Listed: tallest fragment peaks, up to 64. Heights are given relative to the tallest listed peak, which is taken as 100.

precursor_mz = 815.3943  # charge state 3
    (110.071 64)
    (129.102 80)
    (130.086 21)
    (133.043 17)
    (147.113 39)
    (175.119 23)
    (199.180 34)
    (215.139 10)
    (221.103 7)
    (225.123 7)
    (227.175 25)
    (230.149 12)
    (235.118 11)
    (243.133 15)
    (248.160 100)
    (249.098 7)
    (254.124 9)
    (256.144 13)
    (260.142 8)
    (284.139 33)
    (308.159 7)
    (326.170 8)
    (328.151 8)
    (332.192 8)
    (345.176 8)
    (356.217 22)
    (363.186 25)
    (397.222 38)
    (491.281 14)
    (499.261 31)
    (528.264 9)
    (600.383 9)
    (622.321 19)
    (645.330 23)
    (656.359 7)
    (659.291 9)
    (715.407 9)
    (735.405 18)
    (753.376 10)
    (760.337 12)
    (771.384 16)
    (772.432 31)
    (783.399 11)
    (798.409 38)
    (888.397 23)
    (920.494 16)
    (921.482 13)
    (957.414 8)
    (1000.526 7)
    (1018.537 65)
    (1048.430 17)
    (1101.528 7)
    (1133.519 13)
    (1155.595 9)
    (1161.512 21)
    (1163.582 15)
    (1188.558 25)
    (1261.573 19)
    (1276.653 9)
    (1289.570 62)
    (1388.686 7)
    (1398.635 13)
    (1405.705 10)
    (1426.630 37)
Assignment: NRLDC(cam)TQC(cam)LQHPWLMKDTK 99%
Mods: carbamidomethylation on C5 and carbamidomethylation on C8
Elemental formula: C103H166N32O31S3
Precursor mass error: +2.1 ppm
Share of listed intensity explained: 69%
Bonds covered: 15 of 18
Protein: Myosin light chain kinase, smooth muscle (MYLK, Q15746)
Taxon: Homo sapiens
Observed mass: 2443.161 Da
Stretches of unproven order: N1-D4
Peak identities: imm(H) (110.071), y1-H2O (129.102), y1-NH3 (130.086), imm(C(cam)) (133.043), y1 (147.113), y2-H2O (230.149), HP internal (235.118), y2 (248.160), b2-NH3 (254.124), PW-CO internal (256.144), MK internal (260.142), PW internal (284.139), y3-H2O (345.176), y3 (363.186), PWL internal (397.222), y4 (491.281), b4 (499.261), PWLM internal (528.264), y5 (622.321), PWLMK internal (656.359), b5 (659.291), y6 (735.405), b6 (760.337), PWLMKD internal (771.384), b7 (888.397), y7 (921.482), y8-H2O (1000.526), y8 (1018.537), b8 (1048.430), a9 (1133.519), y9 (1155.595), b9 (1161.512), a10 (1261.573), b10 (1289.570), a11 (1398.635), b11 (1426.630)

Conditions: Organism: Homo sapiens. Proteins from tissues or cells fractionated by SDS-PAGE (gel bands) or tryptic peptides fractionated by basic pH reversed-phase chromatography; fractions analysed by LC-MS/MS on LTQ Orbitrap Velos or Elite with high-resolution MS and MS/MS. Proteins were proteolysed with trypsin. Ion dissociation was performed by HCD.